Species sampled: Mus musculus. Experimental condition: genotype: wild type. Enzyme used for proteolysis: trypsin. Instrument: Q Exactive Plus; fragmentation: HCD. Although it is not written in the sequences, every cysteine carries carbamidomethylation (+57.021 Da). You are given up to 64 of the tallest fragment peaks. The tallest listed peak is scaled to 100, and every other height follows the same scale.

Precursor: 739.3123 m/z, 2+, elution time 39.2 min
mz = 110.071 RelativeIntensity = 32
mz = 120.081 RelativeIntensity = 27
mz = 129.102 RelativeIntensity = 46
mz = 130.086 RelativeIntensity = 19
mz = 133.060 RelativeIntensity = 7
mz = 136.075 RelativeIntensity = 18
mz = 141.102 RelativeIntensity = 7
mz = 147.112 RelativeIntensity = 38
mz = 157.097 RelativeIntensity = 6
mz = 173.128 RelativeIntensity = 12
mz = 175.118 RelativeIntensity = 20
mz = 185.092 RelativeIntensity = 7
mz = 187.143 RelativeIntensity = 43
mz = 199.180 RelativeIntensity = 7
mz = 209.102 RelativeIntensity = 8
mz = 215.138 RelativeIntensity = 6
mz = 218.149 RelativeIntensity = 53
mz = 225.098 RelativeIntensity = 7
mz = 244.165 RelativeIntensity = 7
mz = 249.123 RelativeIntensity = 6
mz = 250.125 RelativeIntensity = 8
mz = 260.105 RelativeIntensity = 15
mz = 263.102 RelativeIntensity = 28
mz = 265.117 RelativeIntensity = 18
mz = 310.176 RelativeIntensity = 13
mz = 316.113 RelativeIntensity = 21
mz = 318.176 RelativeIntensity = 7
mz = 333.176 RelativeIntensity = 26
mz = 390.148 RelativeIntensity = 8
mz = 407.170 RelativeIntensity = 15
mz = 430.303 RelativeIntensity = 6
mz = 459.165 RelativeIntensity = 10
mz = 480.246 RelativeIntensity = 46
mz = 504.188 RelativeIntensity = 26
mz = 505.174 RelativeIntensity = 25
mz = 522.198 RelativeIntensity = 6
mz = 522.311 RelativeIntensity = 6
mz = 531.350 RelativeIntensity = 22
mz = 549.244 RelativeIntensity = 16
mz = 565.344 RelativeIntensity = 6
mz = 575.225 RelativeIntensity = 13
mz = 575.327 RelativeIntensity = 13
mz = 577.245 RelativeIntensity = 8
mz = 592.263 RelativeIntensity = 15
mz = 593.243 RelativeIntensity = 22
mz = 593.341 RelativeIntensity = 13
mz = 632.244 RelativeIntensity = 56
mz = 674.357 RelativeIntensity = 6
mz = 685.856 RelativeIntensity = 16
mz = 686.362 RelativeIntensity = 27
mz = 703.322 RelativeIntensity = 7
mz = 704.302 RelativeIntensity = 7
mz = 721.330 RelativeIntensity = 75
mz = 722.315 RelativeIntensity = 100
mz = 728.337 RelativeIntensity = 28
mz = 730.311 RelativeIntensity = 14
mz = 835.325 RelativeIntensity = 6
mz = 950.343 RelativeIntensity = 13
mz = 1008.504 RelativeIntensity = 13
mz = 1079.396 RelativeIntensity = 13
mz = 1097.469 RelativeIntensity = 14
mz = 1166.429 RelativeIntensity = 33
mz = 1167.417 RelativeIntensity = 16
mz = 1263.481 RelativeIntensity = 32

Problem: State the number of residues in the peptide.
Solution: 13 residues in total.

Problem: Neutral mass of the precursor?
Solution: Computed: 1476.610 Da. Method: (m/z − 1.00728) × 2.

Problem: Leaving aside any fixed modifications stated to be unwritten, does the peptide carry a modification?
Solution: No modification to report.

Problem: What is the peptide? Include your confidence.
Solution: TLPSEDEEGEEDK
Assignment confidence: almost certain, 99%

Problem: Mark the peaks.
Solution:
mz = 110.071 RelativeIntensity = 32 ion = unknown
mz = 120.081 RelativeIntensity = 27 ion = unknown
mz = 129.102 RelativeIntensity = 46 ion = y(1)-H2O
mz = 130.086 RelativeIntensity = 19 ion = y(1)-NH3
mz = 133.060 RelativeIntensity = 7 ion = unknown
mz = 136.075 RelativeIntensity = 18 ion = unknown
mz = 141.102 RelativeIntensity = 7 ion = unknown
mz = 147.112 RelativeIntensity = 38 ion = y(1)
mz = 157.097 RelativeIntensity = 6 ion = unknown
mz = 173.128 RelativeIntensity = 12 ion = unknown
mz = 175.118 RelativeIntensity = 20 ion = unknown
mz = 185.092 RelativeIntensity = 7 ion = unknown
mz = 187.143 RelativeIntensity = 43 ion = a(2)
mz = 199.180 RelativeIntensity = 7 ion = unknown
mz = 209.102 RelativeIntensity = 8 ion = unknown
mz = 215.138 RelativeIntensity = 6 ion = b(2)
mz = 218.149 RelativeIntensity = 53 ion = unknown
mz = 225.098 RelativeIntensity = 7 ion = unknown
mz = 244.165 RelativeIntensity = 7 ion = unknown
mz = 249.123 RelativeIntensity = 6 ion = unknown
mz = 250.125 RelativeIntensity = 8 ion = unknown
mz = 260.105 RelativeIntensity = 15 ion = unknown
mz = 263.102 RelativeIntensity = 28 ion = unknown
mz = 265.117 RelativeIntensity = 18 ion = unknown
mz = 310.176 RelativeIntensity = 13 ion = unknown
mz = 316.113 RelativeIntensity = 21 ion = int. EEG
mz = 318.176 RelativeIntensity = 7 ion = unknown
mz = 333.176 RelativeIntensity = 26 ion = unknown
mz = 390.148 RelativeIntensity = 8 ion = unknown
mz = 407.170 RelativeIntensity = 15 ion = unknown
mz = 430.303 RelativeIntensity = 6 ion = unknown
mz = 459.165 RelativeIntensity = 10 ion = unknown
mz = 480.246 RelativeIntensity = 46 ion = unknown
mz = 504.188 RelativeIntensity = 26 ion = unknown
mz = 505.174 RelativeIntensity = 25 ion = unknown
mz = 522.198 RelativeIntensity = 6 ion = unknown
mz = 522.311 RelativeIntensity = 6 ion = unknown
mz = 531.350 RelativeIntensity = 22 ion = unknown
mz = 549.244 RelativeIntensity = 16 ion = unknown
mz = 565.344 RelativeIntensity = 6 ion = unknown
mz = 575.225 RelativeIntensity = 13 ion = unknown
mz = 575.327 RelativeIntensity = 13 ion = unknown
mz = 577.245 RelativeIntensity = 8 ion = y(5)
mz = 592.263 RelativeIntensity = 15 ion = unknown
mz = 593.243 RelativeIntensity = 22 ion = unknown
mz = 593.341 RelativeIntensity = 13 ion = unknown
mz = 632.244 RelativeIntensity = 56 ion = y(11)(2+)
mz = 674.357 RelativeIntensity = 6 ion = unknown
mz = 685.856 RelativeIntensity = 16 ion = unknown
mz = 686.362 RelativeIntensity = 27 ion = unknown
mz = 703.322 RelativeIntensity = 7 ion = unknown
mz = 704.302 RelativeIntensity = 7 ion = unknown
mz = 721.330 RelativeIntensity = 75 ion = unknown
mz = 722.315 RelativeIntensity = 100 ion = unknown
mz = 728.337 RelativeIntensity = 28 ion = unknown
mz = 730.311 RelativeIntensity = 14 ion = precursor-H2O(2+)
mz = 835.325 RelativeIntensity = 6 ion = y(7)
mz = 950.343 RelativeIntensity = 13 ion = unknown
mz = 1008.504 RelativeIntensity = 13 ion = unknown
mz = 1079.396 RelativeIntensity = 13 ion = y(9)
mz = 1097.469 RelativeIntensity = 14 ion = unknown
mz = 1166.429 RelativeIntensity = 33 ion = y(10)
mz = 1167.417 RelativeIntensity = 16 ion = unknown
mz = 1263.481 RelativeIntensity = 32 ion = y(11)

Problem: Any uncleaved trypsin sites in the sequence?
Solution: Missed cleavages: none.

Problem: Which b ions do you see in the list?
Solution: b2.